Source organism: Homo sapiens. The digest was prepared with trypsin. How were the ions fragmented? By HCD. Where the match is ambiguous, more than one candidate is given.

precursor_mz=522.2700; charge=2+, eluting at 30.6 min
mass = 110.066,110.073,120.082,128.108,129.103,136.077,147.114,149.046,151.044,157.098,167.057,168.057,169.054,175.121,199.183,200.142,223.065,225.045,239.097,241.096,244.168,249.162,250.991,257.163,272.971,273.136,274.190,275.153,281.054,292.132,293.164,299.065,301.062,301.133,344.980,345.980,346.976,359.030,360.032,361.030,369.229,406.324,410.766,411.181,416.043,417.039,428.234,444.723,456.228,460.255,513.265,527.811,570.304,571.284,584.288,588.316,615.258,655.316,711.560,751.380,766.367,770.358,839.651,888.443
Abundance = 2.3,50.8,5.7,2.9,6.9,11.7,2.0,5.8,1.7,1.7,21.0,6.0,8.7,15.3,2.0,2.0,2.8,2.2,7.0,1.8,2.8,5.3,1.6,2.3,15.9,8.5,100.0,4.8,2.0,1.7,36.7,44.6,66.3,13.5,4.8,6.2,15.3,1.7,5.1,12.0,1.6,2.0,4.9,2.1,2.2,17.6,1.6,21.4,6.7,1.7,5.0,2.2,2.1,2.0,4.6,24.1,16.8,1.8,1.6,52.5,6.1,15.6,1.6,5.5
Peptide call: [Acetyl]-IHYQADVR
P(correct): 0.99
Monoisotopic mass: 1042.5196 Da | Precursor error: +5.6 ppm | Share of listed intensity explained: 55% | From protein: C-Jun-amino-terminal kinase-interacting protein 1 (MAPK8IP1, Q9UQF2) | Position in protein: 267-274 | Precursor neutral mass: 1042.525 Da | Order not fixed by the main ion series: A5-D6
Assigned peaks:
mz,ion
110.073,Imm-H
128.108,a(1)
136.077,Imm-Y
175.121,y(1)
257.163,y(2)-NH3
273.136,int. HY-CO
274.190,y(2)
275.153,b(2)-H2O
292.132,int. YQ
293.164,b(2)
301.133,int. HY
428.234,a(3)
444.723,y(7)²⁺
456.228,b(3)
460.255,y(4)
513.265,p-H2O²⁺
570.304,y(5)-H2O
571.284,y(5)-NH3
584.288,b(4)
588.316,y(5)
751.380,y(6)
770.358,b(6)
888.443,y(7)